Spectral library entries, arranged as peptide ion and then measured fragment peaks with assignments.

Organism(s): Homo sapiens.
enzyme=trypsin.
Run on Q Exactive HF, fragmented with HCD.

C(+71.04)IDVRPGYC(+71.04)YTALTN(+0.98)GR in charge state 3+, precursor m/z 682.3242
147.058 17 a(1)
155.082 12 internal-PG
169.133 28
175.118 16 y(1)
197.128 13
232.140 100 y(2)
254.149 13
260.142 84 a(2)
325.185 10
325.224 10
347.165 19 y(3)
448.215 25 y(4)
561.297 22 y(5)
602.334 17
603.328 22
632.332 36 y(6)
647.295 11
665.294 16
733.379 33 y(7)
772.369 13 y(13)(2+)
778.340 28
821.899 41 y(14)(2+)
822.403 59 y(14)(2+) 13C
867.451 13
879.416 58 y(15)(2+)
879.915 72 y(15)(2+) 13C
891.420 11
896.433 10 y(8)
936.459 11
937.476 10
938.478 21
962.964 33
963.463 56
975.471 12 b(8)
1008.519 13
1009.526 30
1010.522 32
1149.520 14 b(9)
1150.536 14
1526.686 14 y(13)-17
Chance of being right: 99%